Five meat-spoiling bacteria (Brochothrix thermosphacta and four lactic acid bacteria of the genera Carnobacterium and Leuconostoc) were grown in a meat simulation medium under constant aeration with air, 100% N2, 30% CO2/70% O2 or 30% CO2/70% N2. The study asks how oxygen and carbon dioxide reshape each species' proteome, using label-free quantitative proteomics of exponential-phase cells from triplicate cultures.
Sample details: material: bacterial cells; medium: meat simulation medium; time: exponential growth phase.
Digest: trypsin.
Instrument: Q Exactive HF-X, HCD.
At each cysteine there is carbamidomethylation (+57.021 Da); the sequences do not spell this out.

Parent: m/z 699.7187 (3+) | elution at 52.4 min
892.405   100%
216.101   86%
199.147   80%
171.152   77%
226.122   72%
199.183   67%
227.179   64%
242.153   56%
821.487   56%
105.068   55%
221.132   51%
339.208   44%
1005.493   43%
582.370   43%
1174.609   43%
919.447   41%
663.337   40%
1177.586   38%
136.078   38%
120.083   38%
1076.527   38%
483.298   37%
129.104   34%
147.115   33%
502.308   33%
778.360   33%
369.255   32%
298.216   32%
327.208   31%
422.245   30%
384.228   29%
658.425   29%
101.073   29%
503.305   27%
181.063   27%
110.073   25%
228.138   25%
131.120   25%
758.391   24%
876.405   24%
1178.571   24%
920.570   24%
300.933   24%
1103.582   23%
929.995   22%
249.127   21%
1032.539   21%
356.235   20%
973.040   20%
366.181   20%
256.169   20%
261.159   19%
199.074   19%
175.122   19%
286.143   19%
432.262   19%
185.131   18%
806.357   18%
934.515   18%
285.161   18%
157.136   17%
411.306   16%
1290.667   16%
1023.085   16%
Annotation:
ion	m/z
y1+	175.12
y4+	432.26
y5+	503.31
y6+	663.34
y7+	778.36
y8+	892.41
y9+	1005.49
y10+	1076.53
y11+	1177.59
y12+	1290.67
y14++	758.39
b2+	199.15
b4+	327.21
b6+	483.30
b7+	582.37
b10+	920.57
a2+	171.15
int. VAG	228.14
int. VGV	256.17
int. AGVG	285.16
int. PQI	339.21
Imm-Q	101.07
Best hit: VVAGVGVPQITAINDCASVAR, high
Molecular formula: C89H153N27O29S
Monoisotopic mass: 2096.1048 Da
Intensity explained: 37%
Protein match: Inosine-5'-monophosphate dehydrogenase (guaB, A0A1D2KFH5)
Protein's organism: Brochothrix thermosphacta
Precursor neutral mass: 2096.134 Da